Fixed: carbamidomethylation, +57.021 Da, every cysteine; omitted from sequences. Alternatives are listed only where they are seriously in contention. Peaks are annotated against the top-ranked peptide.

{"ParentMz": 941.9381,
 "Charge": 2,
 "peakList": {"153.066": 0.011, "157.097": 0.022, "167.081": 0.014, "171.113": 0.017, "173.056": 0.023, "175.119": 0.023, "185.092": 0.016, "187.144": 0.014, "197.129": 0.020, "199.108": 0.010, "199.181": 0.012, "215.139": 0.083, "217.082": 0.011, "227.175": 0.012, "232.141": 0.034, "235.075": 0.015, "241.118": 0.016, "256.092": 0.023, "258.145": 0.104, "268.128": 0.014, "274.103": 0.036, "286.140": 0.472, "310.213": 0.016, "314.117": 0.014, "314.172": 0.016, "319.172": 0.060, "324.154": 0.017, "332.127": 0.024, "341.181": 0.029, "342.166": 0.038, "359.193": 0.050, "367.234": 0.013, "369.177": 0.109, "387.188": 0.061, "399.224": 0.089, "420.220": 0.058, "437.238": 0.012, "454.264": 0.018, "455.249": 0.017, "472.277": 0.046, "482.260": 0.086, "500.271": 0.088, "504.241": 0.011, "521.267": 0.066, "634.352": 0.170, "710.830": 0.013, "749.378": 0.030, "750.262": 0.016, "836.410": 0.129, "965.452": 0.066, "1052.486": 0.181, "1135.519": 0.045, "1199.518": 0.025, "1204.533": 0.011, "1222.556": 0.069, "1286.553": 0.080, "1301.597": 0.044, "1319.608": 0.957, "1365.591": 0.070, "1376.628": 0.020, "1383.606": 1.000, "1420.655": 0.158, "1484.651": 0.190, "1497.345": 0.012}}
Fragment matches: y(1)+ +R at 175.119 | y(2)+ +G at 232.141 | y(3)+ +S at 319.172 | y(4)+ +T at 420.220 | y(5)+ +T at 521.267 | y(6)+ +L at 634.352 | y(7)+ +D at 749.378 | y(8)+ +S at 836.410 | y(9)+ +E at 965.452 | y(10)+ +S at 1052.486 | y(11)+ +M(+15.99) at 1199.518 | y(12)+ +S at 1286.553 | y(13)+ +P at 1383.606 | y(14)+ +T at 1484.651 | b(2)+ +DG at 173.056 | b(3)+ +L at 286.140 | b(4)+ +L at 399.224 | b(5)+ +T at 500.271 | y(5)-NH3+ at 504.241 | y(11)-CH4SO+ at 1135.519 | y(12)-CH4SO+ at 1222.556 | y(13)-CH4SO+ at 1319.608 | y(13)-H2O+ at 1365.591 | y(14)-CH4SO+ at 1420.655 | b(3)-H2O+ at 268.128 | b(5)-H2O+ at 482.260 | a(3)+ at 258.145 | a(5)+ at 472.277 | PS-CO internal at 157.097 | PS-H2O internal at 167.081 | GL internal at 171.113 | PS internal at 185.092 | LT-CO internal at 187.144 | LT-H2O internal at 197.129 | TP internal at 199.108 | LL-CO internal at 199.181 | LT internal at 215.139 | SE internal at 217.082 | LL internal at 227.175 | SM(+15.99) internal at 235.075 | PSM(+15.99)-H2O internal at 314.117 | PSM(+15.99) internal at 332.127
ID: DGLLTPSM(+15.99)SESDLTTSGR
Confidence: almost certain, 99%
Formula: C75H127N21O33S
Precursor error: -0.5 ppm
Explained intensity: 89%
Bond coverage: 16 of 17
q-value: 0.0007
Organism: Mus musculus
Neutral mass: 1881.862 Da
Stretches of unproven order: D1-G2

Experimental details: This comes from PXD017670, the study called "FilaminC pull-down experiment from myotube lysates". Species in the dataset: Homo sapiens and Mus musculus. Pull-down study testing whether FILIP1 and other myotube proteins bind differently to two filamin C (FLNc) fragments. His-tagged FLNc domains 1-3 and domains 18-21 on Ni-NTA beads were used as bait in lysates of differentiated mouse C2 myotubes, with empty beads as control; one gel band per lane was analysed. C2 myotube lysate incubated with Ni-NTA beads carrying His-tagged FLNc d1-3 or d18-21; elution in Laemmli buffer, SDS-PAGE, one band per lane, in-gel tryptic digest; nano-LC (µPAC C18, 1 h gradient) on Q Exactive Plus, HCD. Sample conditions: strain: C2 myotubes; material: myotube lysate pull-down eluate (gel band). Enzyme: trypsin. Where isotope peaks gave a fragment's charge, it was converted to its singly charged m/z.